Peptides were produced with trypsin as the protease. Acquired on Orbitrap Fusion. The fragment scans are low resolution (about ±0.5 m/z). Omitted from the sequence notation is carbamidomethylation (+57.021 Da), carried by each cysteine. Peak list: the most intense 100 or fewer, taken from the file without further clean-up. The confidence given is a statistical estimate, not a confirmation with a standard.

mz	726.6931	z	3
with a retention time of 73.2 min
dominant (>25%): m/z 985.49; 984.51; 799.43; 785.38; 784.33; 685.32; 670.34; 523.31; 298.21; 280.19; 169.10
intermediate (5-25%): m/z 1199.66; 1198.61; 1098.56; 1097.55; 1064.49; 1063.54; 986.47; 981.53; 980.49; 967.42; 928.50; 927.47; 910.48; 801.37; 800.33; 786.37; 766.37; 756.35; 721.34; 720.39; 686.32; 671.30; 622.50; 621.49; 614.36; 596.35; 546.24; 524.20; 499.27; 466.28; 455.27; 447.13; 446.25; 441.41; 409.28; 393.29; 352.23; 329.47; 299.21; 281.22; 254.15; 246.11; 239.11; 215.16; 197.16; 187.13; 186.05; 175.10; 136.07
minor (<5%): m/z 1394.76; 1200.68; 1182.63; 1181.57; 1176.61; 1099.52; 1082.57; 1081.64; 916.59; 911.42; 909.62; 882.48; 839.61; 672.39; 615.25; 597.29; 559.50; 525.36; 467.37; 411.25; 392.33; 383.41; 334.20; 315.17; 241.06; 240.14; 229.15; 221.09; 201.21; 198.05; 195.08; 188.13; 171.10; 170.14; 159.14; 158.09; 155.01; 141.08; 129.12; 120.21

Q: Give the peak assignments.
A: y1 +R 175.10, y2 +A 246.11, y3 +Y 409.28, y4 +G 466.28, y5 +G 523.31, y6 +F 670.34, y7 +E 799.43, y8 +Q 927.47, y9 +G 984.51, y10 +L 1097.55, y11 +T 1198.61, y13 +PV 1394.76, b2 +TH 239.11, b3 +L 352.23, b4 +M[Oxidation] 499.27, b5 +D 614.36, b6 +A 685.32, b7 +V 784.33, b9 +PV 980.49, b10 +T 1081.64, y1-NH3 158.09, y2-NH3 229.15, y8-NH3 910.48, y11-NH3 1181.57, b2-H2O 221.09, b3-H2O 334.20, b5-H2O 596.35, b7-H2O 766.37, b10-H2O 1063.54, b11-H2O 1176.61, a7 756.35, y9-NH3 or b18(2+) 967.42, imm(Y) 136.07, b5 13C 615.25, y6 13C 671.30, b6 13C 686.32, b7 13C 785.38, y7 13C 800.33, y8-NH3 13C 911.42, y8 13C 928.50, b9 13C 981.53, y9 13C 985.49, b10-H2O 13C 1064.49, b10 13C 1082.57, y10 13C 1098.56, y11-NH3 13C 1182.63, y11 13C 1199.66

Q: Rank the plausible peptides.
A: THLM[Oxidation]DAVPVTLGQEFGGYAR
Estimated probability: 0.99

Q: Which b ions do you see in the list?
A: b2, b3, b4, b5, b6, b7, b9 and b10.

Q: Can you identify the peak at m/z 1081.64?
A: The peak at m/z 1081.64 is b10: the first 10 residues (THLMDAVPVT), charge 1+.

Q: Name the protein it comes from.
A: Fumarate hydratase class II (fumC, A0R2U8), residues 184 to 203.

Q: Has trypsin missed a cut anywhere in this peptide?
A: No missed sites.